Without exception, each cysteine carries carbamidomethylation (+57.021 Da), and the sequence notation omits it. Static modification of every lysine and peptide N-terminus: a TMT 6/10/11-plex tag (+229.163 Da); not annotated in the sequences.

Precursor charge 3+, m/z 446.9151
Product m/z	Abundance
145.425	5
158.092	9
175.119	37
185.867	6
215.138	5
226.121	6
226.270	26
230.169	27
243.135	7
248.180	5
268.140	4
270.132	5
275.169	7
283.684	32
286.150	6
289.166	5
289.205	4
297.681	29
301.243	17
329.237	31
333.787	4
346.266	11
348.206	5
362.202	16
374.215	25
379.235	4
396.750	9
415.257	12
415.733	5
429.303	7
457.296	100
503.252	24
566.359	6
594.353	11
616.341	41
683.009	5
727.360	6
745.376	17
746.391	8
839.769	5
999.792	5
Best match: VQHELEAQR, very strong
Formula: C54[13C]4H96N17[15N]O18
Calculated monoisotopic mass: 1337.7255 Da
Mass error: -1.5 ppm
Backbone bonds with an ion: 7 of 8
From protein: Envoplakin (EVPL, Q92817)
Position in protein: 931-939
Organism: Homo sapiens
Residues whose order the peaks leave open: A7-Q8
Matched peaks:
y1-NH3 158.092
y1 175.119
int. EL-CO 215.138
cleaved tag 230.169
int. EL 243.135
y2-NH3 286.150
b3-NH3(2+) 289.166
b3(2+) 297.681
a1 301.243
b1 329.237
b4(2+) 362.202
y3 374.215
a2 429.303
b2 457.296
y4 503.252
a3 566.359
b3 594.353
y5 616.341
y6-H2O 727.360
y6 745.376

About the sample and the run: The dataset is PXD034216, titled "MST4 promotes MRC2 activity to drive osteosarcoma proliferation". Sample origin: Homo sapiens. Sample conditions: strain: SaOS-2; material: osteosarcoma cells; tmt mix: MST4 overexpression and empty vector control, three replicates each. Digest: trypsin. Fragmentation by HCD; spectra measured on Orbitrap Fusion.